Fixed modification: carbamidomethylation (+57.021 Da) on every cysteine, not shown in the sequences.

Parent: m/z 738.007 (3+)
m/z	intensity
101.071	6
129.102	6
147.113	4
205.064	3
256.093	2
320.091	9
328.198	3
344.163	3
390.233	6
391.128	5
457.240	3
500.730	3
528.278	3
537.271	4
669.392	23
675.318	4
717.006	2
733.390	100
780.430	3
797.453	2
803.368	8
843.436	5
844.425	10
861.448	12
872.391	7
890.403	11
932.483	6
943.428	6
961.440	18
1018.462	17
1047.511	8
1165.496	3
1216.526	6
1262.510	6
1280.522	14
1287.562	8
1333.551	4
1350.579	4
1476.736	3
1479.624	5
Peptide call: LPDNATYWGM[Oxidation]LSPKECGEK
Est. probability: 0.60
Marked peaks:
961.440  b8
1018.462  b9
1047.511  y9
129.102  y1-H2O
943.428  b8-H2O
147.113  y1
1165.496  b10

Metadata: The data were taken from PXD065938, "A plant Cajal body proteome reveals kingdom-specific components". Sampled organism(s): Nicotiana benthamiana. The sample: material: leaf nuclear fractions and isolated Cajal bodies; extract: fluorescence-activated sorted nuclei and particles, crosslink reversed; method: label-free, Orbitrap Exploris 480, top20 HCD; pooled peak list. The peptides result from digestion with trypsin. Multiply charged fragments may be listed at their singly charged m/z, since the data were charge-deconvoluted.